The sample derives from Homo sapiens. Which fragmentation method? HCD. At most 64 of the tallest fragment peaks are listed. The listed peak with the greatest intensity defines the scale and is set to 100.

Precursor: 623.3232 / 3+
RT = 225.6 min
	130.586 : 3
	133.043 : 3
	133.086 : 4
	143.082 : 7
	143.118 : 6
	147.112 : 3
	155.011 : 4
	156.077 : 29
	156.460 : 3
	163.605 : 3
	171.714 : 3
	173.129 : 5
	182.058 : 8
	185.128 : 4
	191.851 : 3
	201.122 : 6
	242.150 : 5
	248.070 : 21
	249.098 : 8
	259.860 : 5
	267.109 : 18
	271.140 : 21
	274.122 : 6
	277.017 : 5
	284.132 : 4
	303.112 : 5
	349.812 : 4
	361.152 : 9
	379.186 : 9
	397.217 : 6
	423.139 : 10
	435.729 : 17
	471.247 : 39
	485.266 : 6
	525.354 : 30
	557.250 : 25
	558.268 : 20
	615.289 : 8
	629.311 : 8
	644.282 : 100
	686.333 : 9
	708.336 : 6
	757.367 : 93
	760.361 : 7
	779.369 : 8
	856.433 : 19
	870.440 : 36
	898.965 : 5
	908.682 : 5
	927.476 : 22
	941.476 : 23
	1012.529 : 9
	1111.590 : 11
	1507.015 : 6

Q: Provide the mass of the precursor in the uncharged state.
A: From (m/z − 1.00728) × 3 we get 1866.948 Da.

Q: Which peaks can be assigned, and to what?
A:
156.077 → y1
284.132 → y2
397.217 → y3
557.250 → y4
644.282 → y5
379.186 → y6++
856.433 → y7
927.476 → y8
898.965 → y17++
143.082 → b2
271.140 → b3
615.289 → b6
686.333 → b7
757.367 → b8
870.440 → b9
941.476 → b10
1012.529 → b11
1111.590 → b12
267.109 → y2-NH3
173.129 → internal LS-CO
185.128 → internal AL
201.122 → internal LS
242.150 → internal QL
248.070 → internal SC[Carbamidomethyl]
274.122 → internal LC[Carbamidomethyl]
303.112 → internal C[Carbamidomethyl]AA
361.152 → internal LSC[Carbamidomethyl]
133.043 → imm(C(cam))

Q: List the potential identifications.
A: {"AAQLC[Carbamidomethyl]AAALAAVLSC[Carbamidomethyl]LQH": 0.99}

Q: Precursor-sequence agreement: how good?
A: The deviation from the calculated m/z of 623.3221 is +1.8 ppm.

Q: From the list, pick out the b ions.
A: b2, b3, b6, b7, b8, b9, b10, b11 and b12.